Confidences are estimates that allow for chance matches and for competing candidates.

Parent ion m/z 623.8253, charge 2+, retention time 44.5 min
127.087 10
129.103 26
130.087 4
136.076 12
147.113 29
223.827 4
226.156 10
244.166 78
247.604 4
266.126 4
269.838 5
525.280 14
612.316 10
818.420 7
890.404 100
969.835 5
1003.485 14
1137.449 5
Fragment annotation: y1 +K at 147.113, y2 +P at 244.166, b4 at 525.280, b5 +S at 612.316, b7 +YD at 890.404, b8 +I at 1003.485, y1-H2O at 129.103, y1-NH3 at 130.087, y2-H2O at 226.156, immonium Y at 136.076
Proposed peptide: [+57.0215]-RPVDSYDIPK - 0.60; else RPVD[+57.0215]SYDIPK - 0.10; else something else - 0.30
These differ only in where the modification sits.
Precursor neutral mass: 1245.636 Da

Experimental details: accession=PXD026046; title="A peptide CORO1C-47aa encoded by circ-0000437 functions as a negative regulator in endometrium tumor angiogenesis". Source species: Homo sapiens. Conditions of this sample: strain: Ishikawa; material: cells; treatment: anti-HA immunoprecipitation. The digesting enzyme was trypsin. Acquisition details: instrument LTQ Orbitrap Elite, fragmentation HCD.